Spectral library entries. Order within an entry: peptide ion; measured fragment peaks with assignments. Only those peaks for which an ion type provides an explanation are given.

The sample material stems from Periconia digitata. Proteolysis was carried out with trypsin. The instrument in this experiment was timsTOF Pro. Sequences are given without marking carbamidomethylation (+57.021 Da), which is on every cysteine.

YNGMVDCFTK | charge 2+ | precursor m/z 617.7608
261.087 -> 3 (b2-NH3)
278.108 -> 5 (b2)
335.130 -> 15 (b3)
395.224 -> 5 (y3)
449.146 -> 5 (b4-NH3)
536.228 -> 3 (y9 2+)
547.225 -> 3 (b5-H2O)
555.253 -> 13 (y4)
565.238 -> 3 (b5)
608.756 -> 9 (precursor-H2O 2+)
670.281 -> 61 (y5)
769.349 -> 84 (y6)
900.389 -> 21 (y7)
957.410 -> 100 (y8)
1054.428 -> 19 (y9-NH3)
1071.455 -> 45 (y9)
1234.508 -> 20 (precursor)
ID confidence: 0.99

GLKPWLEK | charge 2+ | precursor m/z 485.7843
258.143 -> 2 (y2-H2O)
276.152 -> 2 (y2)
281.195 -> 1 (b3-H2O)
389.235 -> 9 (y3)
397.218 -> 7 (internal PWL)
412.229 -> 3 (internal KPW)
525.312 -> 4 (internal LKPW)
526.261 -> 15 (internal PWLE)
557.308 -> 3 (y4-H2O)
575.313 -> 12 (y4)
582.337 -> 6 (b5)
654.356 -> 9 (y5-H2O)
672.366 -> 100 (y5)
695.419 -> 7 (b6)
782.443 -> 5 (y6-H2O)
800.463 -> 42 (y6)
824.466 -> 6 (b7)
970.560 -> 22 (precursor)
ID confidence: 0.99